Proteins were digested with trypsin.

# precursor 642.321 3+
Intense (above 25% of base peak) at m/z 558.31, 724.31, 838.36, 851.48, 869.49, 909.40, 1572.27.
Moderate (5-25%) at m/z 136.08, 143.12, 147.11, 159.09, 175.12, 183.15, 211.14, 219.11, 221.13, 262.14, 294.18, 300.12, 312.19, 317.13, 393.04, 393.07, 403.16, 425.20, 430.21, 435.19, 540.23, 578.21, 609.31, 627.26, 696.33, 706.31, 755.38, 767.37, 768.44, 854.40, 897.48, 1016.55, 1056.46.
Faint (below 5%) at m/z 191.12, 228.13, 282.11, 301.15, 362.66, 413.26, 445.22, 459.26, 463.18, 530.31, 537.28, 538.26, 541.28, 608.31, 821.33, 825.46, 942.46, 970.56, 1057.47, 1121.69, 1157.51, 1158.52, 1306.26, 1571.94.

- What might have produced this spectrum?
  KQGMLPLTFANPSDYDK
Est. probability: 99%

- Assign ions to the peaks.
  724.31 y6
558.31 b5
909.40 y8
838.36 y7
851.48 b8-H2O
869.49 b8
768.44 b7
578.21 internal PSDYD
294.18 internal PLT-H2O
425.20 y3
1056.46 y9
627.26 y5
300.12 internal PSD
706.31 y6-H2O
147.11 y1
136.08 Y immonium
540.23 y4
183.15 internal LP-CO
430.21 internal QGML
211.14 internal LP
312.19 internal PLT
317.13 internal QGM
262.14 y2
219.11 internal FA
1016.55 b9
463.18 internal PSDY
530.31 a5
821.33 y7-NH3
445.22 b4
362.66 y6++
191.12 internal FA-CO
459.26 internal PLTF
541.28 b5-NH3
282.11 internal PSD-H2O
1157.51 y10

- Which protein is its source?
  Aconitate hydratase, mitochondrial (A0A3Q0KGR3), residues 695 to 711.

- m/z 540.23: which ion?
  That's y4 at m/z 540.23, in other words the last 4 residues (DYDK), charge 1+.

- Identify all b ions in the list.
  b4, b5, b7, b8 and b9.